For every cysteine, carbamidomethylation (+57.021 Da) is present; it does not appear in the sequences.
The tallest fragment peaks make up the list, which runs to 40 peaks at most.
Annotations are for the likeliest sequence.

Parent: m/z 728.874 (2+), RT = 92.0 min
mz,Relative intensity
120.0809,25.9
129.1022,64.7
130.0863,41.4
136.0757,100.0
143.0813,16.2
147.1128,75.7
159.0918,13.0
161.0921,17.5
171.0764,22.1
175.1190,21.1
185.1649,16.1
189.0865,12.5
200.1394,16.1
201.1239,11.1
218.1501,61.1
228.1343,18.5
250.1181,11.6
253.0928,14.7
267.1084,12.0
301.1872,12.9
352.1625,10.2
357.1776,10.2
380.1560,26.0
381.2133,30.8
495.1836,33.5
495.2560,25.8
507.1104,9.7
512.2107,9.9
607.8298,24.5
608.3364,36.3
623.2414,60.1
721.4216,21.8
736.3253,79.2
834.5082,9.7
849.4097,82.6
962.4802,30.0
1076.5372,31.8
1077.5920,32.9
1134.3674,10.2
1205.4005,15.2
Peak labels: 136.0757 Imm-Y | 849.4097 b7 | 736.3253 b6 | 147.1128 y1 | 129.1022 y1-H2O | 218.1501 y2 | 623.2414 b5 | 130.0863 y1-NH3 | 608.3364 y5 | 495.1836 b4 | 1077.5920 y9 | 1076.5372 b9 | 381.2133 y3 | 380.1560 b3 | 495.2560 y4 | 607.8298 y10^2+ | 721.4216 y6 | 228.1343 int LN | 200.1394 y2-H2O | 253.0928 int HD | 267.1084 int EH | 201.1239 y2-NH3 | 352.1625 a3 | 357.1776 int DQL | 834.5082 y7
Rank 1: (ac)-AEHDQLLLNYAK
Reliability: good, 85%
Lower-ranked matches: none found
PTMs: acetylation on the N-terminus
Formula: C65H101N17O21
Theoretical neutral mass: 1455.7358 Da
Matched intensity: 79%
Backbone bonds with an ion: 10 of 11
Precursor neutral mass: 1455.733 Da
Stretches of unproven order: A1-E2

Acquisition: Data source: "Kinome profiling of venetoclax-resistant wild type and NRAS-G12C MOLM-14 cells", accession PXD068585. The sample comes from Homo sapiens. The sample: strain: MOLM-14; material: cells; genotype: NRAS G12C; extract: multiplexed kinase inhibitor bead enrichment. Digestion enzyme: trypsin. Precursors were fragmented using HCD; instrument: Q Exactive HF.